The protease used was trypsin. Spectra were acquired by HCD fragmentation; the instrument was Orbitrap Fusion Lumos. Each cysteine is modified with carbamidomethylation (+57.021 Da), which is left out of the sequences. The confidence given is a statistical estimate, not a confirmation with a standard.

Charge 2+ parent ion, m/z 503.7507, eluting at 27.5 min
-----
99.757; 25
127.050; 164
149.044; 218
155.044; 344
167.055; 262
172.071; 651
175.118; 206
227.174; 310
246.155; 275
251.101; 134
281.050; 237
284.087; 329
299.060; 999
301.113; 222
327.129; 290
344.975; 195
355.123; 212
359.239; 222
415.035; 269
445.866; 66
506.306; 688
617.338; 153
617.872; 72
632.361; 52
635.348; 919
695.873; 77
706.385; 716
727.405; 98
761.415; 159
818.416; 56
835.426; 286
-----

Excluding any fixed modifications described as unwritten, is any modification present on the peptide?
No.

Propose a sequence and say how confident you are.
GNEAEFLAR - 99%

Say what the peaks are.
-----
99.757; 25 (none)
127.050; 164 (none)
149.044; 218 (none)
155.044; 344 (b2-NH3)
167.055; 262 (none)
172.071; 651 (b2)
175.118; 206 (y1)
227.174; 310 (none)
246.155; 275 (y2)
251.101; 134 (none)
281.050; 237 (none)
284.087; 329 (b3-NH3)
299.060; 999 (none)
301.113; 222 (b3)
327.129; 290 (none)
344.975; 195 (none)
355.123; 212 (b4-NH3)
359.239; 222 (y3)
415.035; 269 (none)
445.866; 66 (none)
506.306; 688 (y4)
617.338; 153 (y5-H2O)
617.872; 72 (none)
632.361; 52 (none)
635.348; 919 (y5)
695.873; 77 (none)
706.385; 716 (y6)
727.405; 98 (none)
761.415; 159 (none)
818.416; 56 (none)
835.426; 286 (y7)
-----

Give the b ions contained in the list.
b2 and b3.

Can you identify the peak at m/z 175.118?
m/z 175.118 is identified as y1, representing the last residue (R), charge 1+.